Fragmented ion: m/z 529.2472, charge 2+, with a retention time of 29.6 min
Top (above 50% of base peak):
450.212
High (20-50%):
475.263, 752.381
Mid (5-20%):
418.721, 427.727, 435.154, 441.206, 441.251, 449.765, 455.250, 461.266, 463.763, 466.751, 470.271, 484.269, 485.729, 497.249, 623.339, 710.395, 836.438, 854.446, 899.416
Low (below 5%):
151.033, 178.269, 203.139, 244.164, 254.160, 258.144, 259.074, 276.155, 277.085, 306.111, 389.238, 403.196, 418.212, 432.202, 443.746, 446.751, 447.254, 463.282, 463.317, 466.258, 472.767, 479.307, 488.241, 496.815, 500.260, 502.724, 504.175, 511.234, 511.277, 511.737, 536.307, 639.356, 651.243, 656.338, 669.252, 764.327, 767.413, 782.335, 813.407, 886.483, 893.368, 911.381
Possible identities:
* SAM(ox)ESFIEK (0.99)
Modifications: oxidation on M3; Molecular formula: C45H72N10O17S; Calculated mass: 1056.4798 Da; Share of listed intensity explained: 53%; Cleavages seen: 8 of 8; Protein match: Sorting nexin-19 (SNX19, Q92543)
Marked peaks:
276.155: y2
389.238: y3
536.307: y4
623.339: y5
752.381: y6
899.416: y7
450.212: y7++
485.729: y8++
306.111: b3
435.154: b4
669.252: b6
782.335: b7
911.381: b8
258.144: y2-H2O
418.212: y7-CH4SO++
441.206: y7-H2O++
504.175: b5-H2O
651.243: b6-H2O
764.327: b7-H2O
893.368: b8-H2O
497.249: prec-CH4SO++
259.074: internal-M(ox)E-H2O
277.085: internal-M(ox)E

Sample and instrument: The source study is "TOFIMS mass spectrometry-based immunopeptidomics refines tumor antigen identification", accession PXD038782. The origin of the sample is Homo sapiens. Sample details: extract: HLA ligand immunoaffinity purification; method: Orbitrap Fusion Lumos DDA. The peptides were measured without protease digestion. Fragmented by CID.